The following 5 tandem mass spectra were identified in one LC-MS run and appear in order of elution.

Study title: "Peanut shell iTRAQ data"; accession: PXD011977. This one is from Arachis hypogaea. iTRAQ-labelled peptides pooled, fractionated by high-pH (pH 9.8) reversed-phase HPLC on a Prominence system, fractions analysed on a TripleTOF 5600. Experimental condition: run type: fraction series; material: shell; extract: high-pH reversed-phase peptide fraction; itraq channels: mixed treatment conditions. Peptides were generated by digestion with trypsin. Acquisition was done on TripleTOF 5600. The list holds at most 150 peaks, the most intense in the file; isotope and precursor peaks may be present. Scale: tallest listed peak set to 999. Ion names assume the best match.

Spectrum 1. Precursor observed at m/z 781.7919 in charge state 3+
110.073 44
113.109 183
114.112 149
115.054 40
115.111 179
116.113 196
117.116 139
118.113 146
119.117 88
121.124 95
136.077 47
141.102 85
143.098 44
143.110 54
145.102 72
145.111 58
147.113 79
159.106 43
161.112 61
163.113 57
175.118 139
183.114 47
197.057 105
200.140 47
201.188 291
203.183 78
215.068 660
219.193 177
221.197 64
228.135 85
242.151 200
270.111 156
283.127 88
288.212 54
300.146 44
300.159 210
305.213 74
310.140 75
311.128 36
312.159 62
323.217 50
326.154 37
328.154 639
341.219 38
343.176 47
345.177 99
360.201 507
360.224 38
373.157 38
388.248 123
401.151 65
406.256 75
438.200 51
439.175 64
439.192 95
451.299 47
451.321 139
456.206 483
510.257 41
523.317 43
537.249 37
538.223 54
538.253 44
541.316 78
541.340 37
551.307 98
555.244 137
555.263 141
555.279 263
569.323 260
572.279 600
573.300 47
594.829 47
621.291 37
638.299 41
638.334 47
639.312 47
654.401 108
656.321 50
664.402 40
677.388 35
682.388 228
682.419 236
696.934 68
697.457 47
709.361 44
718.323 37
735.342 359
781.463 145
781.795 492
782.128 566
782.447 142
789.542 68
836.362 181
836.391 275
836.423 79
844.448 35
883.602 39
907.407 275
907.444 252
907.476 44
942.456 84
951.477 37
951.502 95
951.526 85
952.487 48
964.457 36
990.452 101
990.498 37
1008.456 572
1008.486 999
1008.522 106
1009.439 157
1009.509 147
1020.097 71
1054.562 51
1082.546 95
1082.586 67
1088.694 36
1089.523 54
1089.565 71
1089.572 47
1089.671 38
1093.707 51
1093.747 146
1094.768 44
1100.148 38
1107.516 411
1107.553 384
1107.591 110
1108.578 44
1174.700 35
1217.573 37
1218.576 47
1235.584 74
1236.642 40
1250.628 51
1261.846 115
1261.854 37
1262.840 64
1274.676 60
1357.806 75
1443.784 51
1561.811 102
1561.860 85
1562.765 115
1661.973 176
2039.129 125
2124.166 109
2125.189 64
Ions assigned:
451.321,y1
883.602,y2
1093.747,y4
1261.846,y6
696.934,y7++
1661.973,y10
406.256,b1
569.323,b2
682.419,b3
951.502,b6
1082.546,b7
1250.628,b9
551.307,b2-H2O
664.402,b3-H2O
541.316,a2
654.401,a3
781.795,parent+++
136.077,imm Y
305.213,tag ion
113.109,tag reporter
114.112,tag reporter
115.111,tag reporter
116.113,tag reporter
117.116,tag reporter
118.113,tag reporter
119.117,tag reporter
782.128,parent+++ iso1
1262.840,y6 iso1
Peptide matches:
* (itraq8)-TYLPGDMPAPLK(itraq8)K(itraq8)	probable
PTMs: an iTRAQ 8-plex tag on the N-terminus, an iTRAQ 8-plex tag on K12 and an iTRAQ 8-plex tag on K13 | Calculated mass: 2342.3800 Da | Precursor error: -11.1 ppm | Order not shown by the fragments: P4-D6, P8-A9, P10-L11

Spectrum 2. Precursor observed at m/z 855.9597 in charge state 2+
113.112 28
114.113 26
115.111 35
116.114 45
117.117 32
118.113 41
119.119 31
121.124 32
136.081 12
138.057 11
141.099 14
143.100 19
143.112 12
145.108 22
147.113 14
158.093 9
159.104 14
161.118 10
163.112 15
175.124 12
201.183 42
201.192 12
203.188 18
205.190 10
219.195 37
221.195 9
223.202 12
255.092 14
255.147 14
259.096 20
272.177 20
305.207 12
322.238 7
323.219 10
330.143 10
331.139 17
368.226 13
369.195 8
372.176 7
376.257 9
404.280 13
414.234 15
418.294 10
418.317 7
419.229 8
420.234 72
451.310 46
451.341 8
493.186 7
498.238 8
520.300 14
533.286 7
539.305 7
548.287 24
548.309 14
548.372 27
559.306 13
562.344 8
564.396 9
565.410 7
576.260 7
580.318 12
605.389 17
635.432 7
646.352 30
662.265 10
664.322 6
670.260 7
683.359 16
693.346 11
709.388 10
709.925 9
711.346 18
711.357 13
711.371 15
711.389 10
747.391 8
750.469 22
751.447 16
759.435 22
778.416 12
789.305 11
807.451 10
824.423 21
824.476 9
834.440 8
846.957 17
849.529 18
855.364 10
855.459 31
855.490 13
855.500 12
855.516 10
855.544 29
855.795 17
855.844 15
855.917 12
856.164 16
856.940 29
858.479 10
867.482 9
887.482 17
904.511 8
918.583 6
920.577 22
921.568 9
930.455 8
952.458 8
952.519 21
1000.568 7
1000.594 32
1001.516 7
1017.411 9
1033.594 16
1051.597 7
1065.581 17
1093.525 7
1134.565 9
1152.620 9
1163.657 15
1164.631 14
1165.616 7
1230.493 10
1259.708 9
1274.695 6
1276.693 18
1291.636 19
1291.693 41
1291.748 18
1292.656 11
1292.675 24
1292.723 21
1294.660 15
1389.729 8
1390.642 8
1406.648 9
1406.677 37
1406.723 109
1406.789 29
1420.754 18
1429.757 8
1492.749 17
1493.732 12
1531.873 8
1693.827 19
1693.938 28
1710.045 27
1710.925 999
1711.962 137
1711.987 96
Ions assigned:
272.177,y2
646.352,y6
759.435,y7
887.482,y8
1000.594,y9
1163.657,y10
1291.693,y11
420.234,b1
548.287,b2
711.357,b3
952.519,b5
1065.581,b6
1152.620,b7
158.093,y1-NH3
255.147,y2-NH3
368.226,y3-NH3
1274.695,y11-NH3
693.346,b3-H2O
520.300,a2
683.359,a3
846.957,parent-H2O++
1710.925,parent
113.112,tag reporter
114.113,tag reporter
115.111,tag reporter
116.114,tag reporter
117.117,tag reporter
118.113,tag reporter
119.119,tag reporter
Peptide matches:
* (itraq8)-DQYLQLSSSLPR	probable
PTMs: an iTRAQ 8-plex tag on the N-terminus | Calculated mass: 1709.9255 Da | Precursor error: -12.1 ppm | Order not shown by the fragments: S8-L10, P11-R12

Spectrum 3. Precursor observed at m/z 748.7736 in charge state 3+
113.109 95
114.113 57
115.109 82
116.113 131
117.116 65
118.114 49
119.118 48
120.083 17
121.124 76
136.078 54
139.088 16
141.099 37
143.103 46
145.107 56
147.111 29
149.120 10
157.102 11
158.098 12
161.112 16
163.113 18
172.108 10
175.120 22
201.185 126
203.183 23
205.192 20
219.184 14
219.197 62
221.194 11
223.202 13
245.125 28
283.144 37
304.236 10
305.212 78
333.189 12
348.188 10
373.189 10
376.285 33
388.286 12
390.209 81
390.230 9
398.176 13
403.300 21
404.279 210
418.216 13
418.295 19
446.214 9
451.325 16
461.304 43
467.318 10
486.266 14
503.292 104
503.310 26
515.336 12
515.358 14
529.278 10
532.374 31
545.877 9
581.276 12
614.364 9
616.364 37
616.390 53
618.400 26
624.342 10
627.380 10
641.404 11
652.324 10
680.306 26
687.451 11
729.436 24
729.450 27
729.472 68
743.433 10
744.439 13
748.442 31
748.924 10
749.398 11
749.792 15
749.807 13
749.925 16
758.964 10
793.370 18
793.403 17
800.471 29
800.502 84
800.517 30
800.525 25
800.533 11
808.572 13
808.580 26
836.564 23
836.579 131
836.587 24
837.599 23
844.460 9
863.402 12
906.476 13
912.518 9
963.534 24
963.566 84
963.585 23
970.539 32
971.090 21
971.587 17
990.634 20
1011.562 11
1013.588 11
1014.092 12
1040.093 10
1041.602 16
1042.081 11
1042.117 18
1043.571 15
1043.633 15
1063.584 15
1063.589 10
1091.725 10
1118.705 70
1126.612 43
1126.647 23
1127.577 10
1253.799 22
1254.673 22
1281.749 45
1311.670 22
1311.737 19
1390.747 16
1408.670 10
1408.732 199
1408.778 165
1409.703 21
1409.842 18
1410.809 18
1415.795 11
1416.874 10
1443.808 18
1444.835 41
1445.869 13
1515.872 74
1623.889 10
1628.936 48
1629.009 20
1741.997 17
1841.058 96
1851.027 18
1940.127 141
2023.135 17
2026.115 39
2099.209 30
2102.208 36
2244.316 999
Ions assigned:
175.120,y1
333.189,y3
390.209,y4
503.292,y5
616.390,y6
729.472,y7
800.502,y8
963.566,y9
1126.612,y10
1254.673,y11
1408.778,y13
1841.058,y14
404.279,b1
836.579,b2
467.318,b3++
990.634,b4
1118.705,b5
1444.835,b7
1515.872,b8
1628.936,b9
245.125,y2-NH3
373.189,y4-NH3
486.266,y5-NH3
1390.747,y13-H2O
912.518,y14-NH3++
376.285,a1
808.580,a2
2244.316,parent
680.306,int PGQYYA
136.078,imm Y
305.212,tag ion
113.109,tag reporter
114.113,tag reporter
115.109,tag reporter
116.113,tag reporter
117.116,tag reporter
118.114,tag reporter
119.118,tag reporter
Peptide matches:
* (itraq8)-VK(itraq8)PGQYYALILGASR	confident
PTMs: an iTRAQ 8-plex tag on the N-terminus and an iTRAQ 8-plex tag on K2 | Calculated mass: 2243.3251 Da | Precursor error: -11.7 ppm | Order not shown by the fragments: A13-S14

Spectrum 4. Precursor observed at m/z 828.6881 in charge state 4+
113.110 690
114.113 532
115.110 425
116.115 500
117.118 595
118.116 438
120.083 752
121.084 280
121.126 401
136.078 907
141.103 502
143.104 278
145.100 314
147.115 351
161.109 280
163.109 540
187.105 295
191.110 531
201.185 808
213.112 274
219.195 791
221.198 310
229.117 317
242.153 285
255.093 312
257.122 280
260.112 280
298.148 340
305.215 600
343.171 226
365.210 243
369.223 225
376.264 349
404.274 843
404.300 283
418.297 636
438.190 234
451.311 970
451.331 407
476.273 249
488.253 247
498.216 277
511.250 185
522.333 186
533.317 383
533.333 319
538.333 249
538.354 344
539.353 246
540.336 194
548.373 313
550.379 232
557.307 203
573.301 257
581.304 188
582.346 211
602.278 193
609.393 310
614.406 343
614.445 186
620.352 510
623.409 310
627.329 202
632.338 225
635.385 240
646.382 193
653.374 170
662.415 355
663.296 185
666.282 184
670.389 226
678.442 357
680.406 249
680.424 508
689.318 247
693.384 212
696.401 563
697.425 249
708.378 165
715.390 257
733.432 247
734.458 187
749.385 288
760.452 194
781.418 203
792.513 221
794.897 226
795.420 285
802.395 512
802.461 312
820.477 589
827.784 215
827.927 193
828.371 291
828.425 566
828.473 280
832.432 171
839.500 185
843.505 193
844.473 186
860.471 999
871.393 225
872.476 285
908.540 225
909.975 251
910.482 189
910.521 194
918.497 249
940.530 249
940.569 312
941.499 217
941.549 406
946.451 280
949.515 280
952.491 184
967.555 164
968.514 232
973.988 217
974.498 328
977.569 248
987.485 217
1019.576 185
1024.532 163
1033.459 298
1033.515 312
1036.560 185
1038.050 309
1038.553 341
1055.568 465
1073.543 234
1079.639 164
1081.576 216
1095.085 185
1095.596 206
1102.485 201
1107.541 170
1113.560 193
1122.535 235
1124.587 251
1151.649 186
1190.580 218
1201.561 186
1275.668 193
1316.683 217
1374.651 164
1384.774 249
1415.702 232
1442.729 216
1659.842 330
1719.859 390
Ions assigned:
451.311,y1
538.354,y2
609.393,y3
680.424,y4
418.297,b1
533.317,b2
620.352,b3
1316.683,b21++
662.415,y4-H2O
305.215,tag ion
113.110,tag reporter
114.113,tag reporter
115.110,tag reporter
116.115,tag reporter
117.118,tag reporter
118.116,tag reporter
539.353,y2 iso1
Peptide matches:
* (itraq8)-IDSPGGDALASDMMWREIRLLAASK(itraq8)	probable
PTMs: an iTRAQ 8-plex tag on the N-terminus and an iTRAQ 8-plex tag on K25 | Calculated mass: 3310.7627 Da | Precursor error: -11.9 ppm | Order not shown by the fragments: P4-L21

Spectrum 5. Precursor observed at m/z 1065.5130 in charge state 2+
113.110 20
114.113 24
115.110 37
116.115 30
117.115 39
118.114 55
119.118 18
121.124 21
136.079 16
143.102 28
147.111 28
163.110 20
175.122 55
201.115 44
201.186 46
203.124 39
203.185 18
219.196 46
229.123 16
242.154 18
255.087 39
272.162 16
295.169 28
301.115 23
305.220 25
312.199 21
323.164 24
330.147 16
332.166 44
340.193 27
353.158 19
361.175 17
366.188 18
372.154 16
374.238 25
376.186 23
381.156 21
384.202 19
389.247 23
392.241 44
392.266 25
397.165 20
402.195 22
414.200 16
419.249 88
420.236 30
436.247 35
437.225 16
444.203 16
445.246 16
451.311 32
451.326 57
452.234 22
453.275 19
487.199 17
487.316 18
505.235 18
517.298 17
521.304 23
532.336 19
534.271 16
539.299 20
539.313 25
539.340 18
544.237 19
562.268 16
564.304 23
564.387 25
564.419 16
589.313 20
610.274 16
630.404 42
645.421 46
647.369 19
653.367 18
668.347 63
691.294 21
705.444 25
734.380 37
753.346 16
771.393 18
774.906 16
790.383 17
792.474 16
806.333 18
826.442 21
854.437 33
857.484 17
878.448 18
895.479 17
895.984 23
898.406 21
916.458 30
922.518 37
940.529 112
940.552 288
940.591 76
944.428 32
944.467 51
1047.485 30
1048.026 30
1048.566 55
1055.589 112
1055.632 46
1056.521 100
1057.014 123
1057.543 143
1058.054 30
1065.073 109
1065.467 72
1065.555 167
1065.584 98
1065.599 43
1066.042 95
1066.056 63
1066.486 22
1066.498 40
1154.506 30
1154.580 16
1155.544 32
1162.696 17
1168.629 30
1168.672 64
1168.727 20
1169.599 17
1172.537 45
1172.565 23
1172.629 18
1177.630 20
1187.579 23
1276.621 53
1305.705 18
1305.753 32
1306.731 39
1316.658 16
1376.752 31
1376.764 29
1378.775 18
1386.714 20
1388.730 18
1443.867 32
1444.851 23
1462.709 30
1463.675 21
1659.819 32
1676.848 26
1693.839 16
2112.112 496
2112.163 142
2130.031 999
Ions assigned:
175.122,y1
419.249,y3
534.271,y4
734.380,y6
1276.621,y11
1462.709,y12
392.241,b1
539.313,b2
668.347,b3
854.437,b4
521.304,b2-H2O
826.442,a4
1056.521,parent-H2O++
113.110,tag reporter
114.113,tag reporter
115.110,tag reporter
116.115,tag reporter
117.115,tag reporter
118.114,tag reporter
119.118,tag reporter
1057.014,parent-H2O++ iso1
Peptide matches:
* (itraq8)-SFEWGQDIESLDMLR	probable
PTMs: an iTRAQ 8-plex tag on the N-terminus | Calculated mass: 2129.0406 Da | Precursor error: -13.7 ppm | Protein match: Stress-response A/B barrel domain-containing protein (Ahy_A08g039458, A0A444Y7G3) | Order not shown by the fragments: G5-E9, S10-L11, M13-L14